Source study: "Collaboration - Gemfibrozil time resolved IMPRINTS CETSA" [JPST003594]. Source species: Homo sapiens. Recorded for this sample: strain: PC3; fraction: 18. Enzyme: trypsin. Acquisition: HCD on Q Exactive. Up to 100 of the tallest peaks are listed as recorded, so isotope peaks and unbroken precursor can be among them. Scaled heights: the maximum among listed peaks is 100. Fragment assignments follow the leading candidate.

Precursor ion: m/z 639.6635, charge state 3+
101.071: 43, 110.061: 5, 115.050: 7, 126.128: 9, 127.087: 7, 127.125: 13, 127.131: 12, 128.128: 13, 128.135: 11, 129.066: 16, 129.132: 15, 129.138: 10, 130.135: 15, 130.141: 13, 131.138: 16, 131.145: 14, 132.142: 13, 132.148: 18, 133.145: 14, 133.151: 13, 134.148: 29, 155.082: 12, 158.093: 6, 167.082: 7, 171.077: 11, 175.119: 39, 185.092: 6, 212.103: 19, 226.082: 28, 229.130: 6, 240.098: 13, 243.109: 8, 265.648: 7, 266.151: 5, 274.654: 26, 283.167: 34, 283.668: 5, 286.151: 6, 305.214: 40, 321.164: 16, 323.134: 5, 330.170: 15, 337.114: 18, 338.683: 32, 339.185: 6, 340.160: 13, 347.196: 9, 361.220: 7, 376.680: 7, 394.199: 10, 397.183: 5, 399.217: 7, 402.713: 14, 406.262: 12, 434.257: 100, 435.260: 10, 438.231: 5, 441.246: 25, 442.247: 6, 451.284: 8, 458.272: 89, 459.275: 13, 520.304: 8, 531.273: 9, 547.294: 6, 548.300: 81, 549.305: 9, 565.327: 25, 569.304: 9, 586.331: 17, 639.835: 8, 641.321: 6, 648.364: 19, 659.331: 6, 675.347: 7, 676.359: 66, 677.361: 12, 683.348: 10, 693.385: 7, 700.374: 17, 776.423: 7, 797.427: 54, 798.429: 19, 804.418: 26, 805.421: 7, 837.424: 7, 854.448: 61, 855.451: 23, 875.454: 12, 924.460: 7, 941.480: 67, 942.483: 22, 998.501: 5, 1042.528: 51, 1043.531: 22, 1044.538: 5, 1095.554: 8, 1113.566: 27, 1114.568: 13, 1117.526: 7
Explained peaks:
434.257  b_1
458.272  y_4
548.300  b_2
941.480  y_9
676.359  b_3
854.448  y_8
797.427  y_7
1042.528  y_10
101.071  Imm-Q
305.214  whole tag
175.119  y_1
134.148  reporter
1113.566  y_11
804.418  b_4
441.246  y_4-NH3
855.451  y_8+i
1043.531  y_10+i
942.483  y_9+i
648.364  a_3
212.103  int. PN
798.429  y_7+i
132.148  reporter
700.374  y_6
586.331  y_5
131.138  reporter
129.132  reporter
130.135  reporter
133.145  reporter
131.145  reporter
340.160  int. PNQ
133.151  reporter
127.125  reporter
1114.568  y_11+i
459.275  y_4+i
128.128  reporter
130.141  reporter
132.142  reporter
155.082  int. GP
406.262  a_1
677.361  b_3+i
875.454  b_5
127.131  reporter
128.135  reporter
683.348  y_6-NH3
129.138  reporter
435.260  b_1+i
126.128  reporter
531.273  b_2-NH3
569.304  y_5-NH3
549.305  b_2+i
243.109  int. NQ
1095.554  y_11-H2O
520.304  a_2
127.087  int. GP-CO
399.217  y_7²⁺
167.082  int. PS-H2O
924.460  y_9-NH3
776.423  a_4
837.424  y_8-NH3
805.421  b_4+i
361.220  y_3
659.331  b_3-NH3
158.093  y_1-NH3
185.092  int. PS
442.247  y_4-NH3+i
397.183  int. GPNQ
1044.538  y_10+2i
Sequences that fit:
- [TMTpro]-ENQQATSGPNQPSVR (99%)
Elemental formula: C72[13C]7H130N24[15N]2O29
Theoretical neutral mass: 1915.9673 Da
Error: +0.7 ppm
Share of listed intensity explained: 78%
Bonds covered: 13 of 14
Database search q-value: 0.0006
Source protein: Y-box-binding protein 3 (YBX3, P16989)
Protein positions: 312-326
Residues whose order the peaks leave open: S13-V14